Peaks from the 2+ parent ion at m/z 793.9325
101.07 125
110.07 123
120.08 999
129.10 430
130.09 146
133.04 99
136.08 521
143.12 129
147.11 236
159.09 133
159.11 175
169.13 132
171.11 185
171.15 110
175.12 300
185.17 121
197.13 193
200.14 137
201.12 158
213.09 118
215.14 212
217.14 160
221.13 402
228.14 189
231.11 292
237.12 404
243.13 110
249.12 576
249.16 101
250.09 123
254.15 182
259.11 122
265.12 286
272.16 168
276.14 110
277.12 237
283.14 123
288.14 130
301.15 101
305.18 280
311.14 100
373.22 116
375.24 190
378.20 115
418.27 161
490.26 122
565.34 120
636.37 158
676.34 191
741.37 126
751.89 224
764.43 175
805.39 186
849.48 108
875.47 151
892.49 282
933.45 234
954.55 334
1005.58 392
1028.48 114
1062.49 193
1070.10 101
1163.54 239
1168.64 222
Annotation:
147.11: y1
305.18: y3
418.27: y4
565.34: y5
636.37: y6
764.43: y7
892.49: y8
1005.58: y9
1168.64: y10
171.11: b2
272.16: b3
129.10: y1-H2O
130.09: y1-NH3
875.47: y8-NH3
254.15: b3-H2O
143.12: a2
101.07: imm. Q
120.08: imm. F
136.08: imm. Y
Possible identities:
* LGTFYIQQAFIGTK: 99%
PTMs: none; Intensity explained: 38%; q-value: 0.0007

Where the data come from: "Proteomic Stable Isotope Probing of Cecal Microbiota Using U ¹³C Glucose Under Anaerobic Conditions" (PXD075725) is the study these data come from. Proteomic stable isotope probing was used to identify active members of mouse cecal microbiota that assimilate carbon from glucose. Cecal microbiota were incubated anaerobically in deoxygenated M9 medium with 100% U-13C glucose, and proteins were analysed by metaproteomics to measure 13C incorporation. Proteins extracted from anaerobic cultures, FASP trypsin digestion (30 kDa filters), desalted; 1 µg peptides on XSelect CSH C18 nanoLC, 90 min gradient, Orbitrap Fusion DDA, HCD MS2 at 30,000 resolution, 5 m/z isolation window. Sample conditions: organism: mouse cecal microbiota; treatment: 100% U-13C glucose labelling; medium: deoxygenated M9 medium with 0.3 g/L sodium thioglycolate; setting: anaerobic incubation. The digesting enzyme was trypsin. Fragment spectra were generated by HCD and measured on Orbitrap Fusion Lumos.